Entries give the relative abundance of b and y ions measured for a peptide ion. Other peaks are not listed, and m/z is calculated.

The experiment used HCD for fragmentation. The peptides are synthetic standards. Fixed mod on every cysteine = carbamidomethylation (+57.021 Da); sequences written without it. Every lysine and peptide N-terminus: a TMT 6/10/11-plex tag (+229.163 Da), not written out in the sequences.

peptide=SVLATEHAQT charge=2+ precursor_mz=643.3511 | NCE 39
- x=120.066 y=0.010 = y1
- x=248.124 y=0.040 = y2
- x=317.202 y=0.090 = b1
- x=416.271 y=0.210 = b2
- x=456.220 y=0.070 = y4
- x=484.274 y=0.790 = b7(2+)
- x=519.793 y=0.240 = b8(2+)
- x=529.355 y=0.310 = b3
- x=583.822 y=0.080 = b9(2+)
- x=600.392 y=0.370 = b4
- x=701.440 y=0.320 = b5
- x=830.482 y=1.000 = b6
- x=967.541 y=0.050 = b7

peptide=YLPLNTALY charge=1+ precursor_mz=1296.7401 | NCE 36
- x=393.234 y=1.000 = b1
- x=506.318 y=0.690 = b2
- x=603.370 y=0.060 = b3
- x=716.454 y=0.080 = b4
- x=830.497 y=0.100 = b5
- x=931.545 y=0.060 = b6
- x=1002.582 y=0.030 = b7

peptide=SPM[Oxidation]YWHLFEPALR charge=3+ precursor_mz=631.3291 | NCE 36
- x=175.119 y=0.340 = y1
- x=288.203 y=0.050 = y2
- x=317.202 y=0.180 = b1
- x=359.240 y=0.020 = y3
- x=456.293 y=0.760 = y4
- x=491.777 y=0.210 = y8(2+)
- x=524.250 y=0.350 = b6(2+)
- x=561.290 y=0.350 = b3
- x=580.792 y=0.130 = b7(2+)
- x=584.817 y=0.020 = y9(2+)
- x=585.336 y=0.200 = y5
- x=654.326 y=0.020 = b8(2+)
- x=718.847 y=0.080 = b9(2+)
- x=724.354 y=0.460 = b4
- x=732.404 y=1.000 = y6
- x=767.374 y=0.020 = b10(2+)
- x=788.392 y=0.040 = y12(2+)
- x=845.488 y=0.860 = y7
- x=910.433 y=0.250 = b5
- x=982.547 y=0.300 = y8
- x=1168.626 y=0.030 = y9

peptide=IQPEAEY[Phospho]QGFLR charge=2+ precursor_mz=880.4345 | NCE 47
- x=175.119 y=0.910 = y1
- x=288.203 y=0.170 = y2
- x=343.254 y=1.000 = b1
- x=435.271 y=0.090 = y3
- x=471.313 y=0.730 = b2
- x=492.293 y=0.150 = y4
- x=620.352 y=0.060 = y5
- x=697.408 y=0.240 = b4
- x=768.445 y=0.120 = b5
- x=863.381 y=0.060 = y6
- x=897.488 y=0.180 = b6
- x=1063.461 y=0.030 = y8
- x=1289.556 y=0.030 = y10

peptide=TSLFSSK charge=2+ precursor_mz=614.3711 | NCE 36
- x=331.218 y=0.580 = b1
- x=376.276 y=0.690 = y1
- x=418.250 y=0.470 = b2
- x=463.308 y=0.560 = y2
- x=531.334 y=0.780 = b3
- x=550.340 y=1.000 = y3
- x=678.402 y=0.690 = b4
- x=697.408 y=0.890 = y4
- x=765.434 y=0.310 = b5
- x=810.492 y=0.390 = y5
- x=852.466 y=0.350 = b6
- x=897.524 y=0.840 = y6

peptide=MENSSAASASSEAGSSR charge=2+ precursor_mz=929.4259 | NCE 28
- x=175.119 y=0.160 = y1
- x=361.211 y=0.780 = b1
- x=477.242 y=1.000 = y5
- x=490.253 y=0.830 = b2
- x=604.296 y=0.420 = b3
- x=606.284 y=0.180 = y6
- x=691.328 y=0.370 = b4
- x=778.360 y=0.300 = b5
- x=849.397 y=0.590 = b6
- x=938.417 y=0.770 = y10
- x=1009.454 y=0.510 = y11
- x=1078.504 y=0.220 = b9
- x=1080.492 y=0.280 = y12
- x=1165.536 y=0.200 = b10
- x=1254.556 y=0.280 = y14
- x=1368.599 y=0.470 = y15
- x=1381.610 y=0.660 = b12
- x=1452.647 y=0.300 = b13
- x=1497.641 y=0.460 = y16